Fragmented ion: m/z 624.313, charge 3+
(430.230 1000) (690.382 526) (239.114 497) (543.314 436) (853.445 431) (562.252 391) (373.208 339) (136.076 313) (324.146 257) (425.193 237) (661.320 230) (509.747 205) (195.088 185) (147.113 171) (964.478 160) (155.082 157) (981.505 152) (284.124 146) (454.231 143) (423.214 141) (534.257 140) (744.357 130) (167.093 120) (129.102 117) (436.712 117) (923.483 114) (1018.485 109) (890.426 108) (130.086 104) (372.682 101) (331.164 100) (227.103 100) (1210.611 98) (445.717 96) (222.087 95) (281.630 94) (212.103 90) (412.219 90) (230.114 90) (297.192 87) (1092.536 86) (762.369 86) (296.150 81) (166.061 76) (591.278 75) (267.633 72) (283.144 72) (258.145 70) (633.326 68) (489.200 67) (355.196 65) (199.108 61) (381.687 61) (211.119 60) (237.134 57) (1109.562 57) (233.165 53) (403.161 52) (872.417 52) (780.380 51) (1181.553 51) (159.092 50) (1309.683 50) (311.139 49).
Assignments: y1-18 at 129.102; y1-17 at 130.086; imm. Y at 136.076; y1 at 147.113; internal-GP at 155.082; imm. W at 159.092; internal-PE-28 at 199.108; a2 at 211.119; internal-TQ-18 at 212.103; internal-PE at 227.103; internal-TQ at 230.114; internal-HV at 237.134; b2 at 239.114; y2-18 at 258.145; b4(2+) at 281.630; internal-YF-28 at 283.144; internal-GPE at 284.124; internal-HW-28 at 296.150; internal-YF at 311.139; internal-HW at 324.146; b5(2+) at 331.164; y3-18 at 355.196; b6-18(2+) at 372.682; y3 at 373.208; b6(2+) at 381.687; y4-18 at 412.219; internal-WHV at 423.214; b3 at 425.193; y4 at 430.230; b7-18(2+) at 436.712; b7(2+) at 445.717; b8(2+) at 509.747; a4 at 534.257; y5 at 543.314; b4 at 562.252; b9(2+) at 591.278; a5 at 633.326; b5 at 661.320; y6 at 690.382; b6-18 at 744.357; b6 at 762.369; y7 at 853.445; b7-18 at 872.417; b7 at 890.426; y8-17 at 964.478; y8 at 981.505; b8 at 1018.485; y9-17 at 1092.536; y9 at 1109.562; b9 at 1181.553; y10 at 1210.611; y11 at 1309.683
Assignment: THWHVTQQYFIGPEK
How sure: 0.99
Modifications: none; Theoretical neutral mass: 1869.9162 Da; Bonds covered: 12 of 14; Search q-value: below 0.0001; Protein match: Dimethylglycine dehydrogenase, mitochondrial (dmgdh, A0A8C4DC00); Precursor neutral mass: 1869.917 Da; Residues whose order the peaks leave open: T1-H2, P13-E14

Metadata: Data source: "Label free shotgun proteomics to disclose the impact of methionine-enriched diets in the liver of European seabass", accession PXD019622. Biological source: Dicentrarchus labrax. Experimental condition: material: liver; time: 85 days of feeding. For digestion, trypsin was used. Spectrometer: Q Exactive.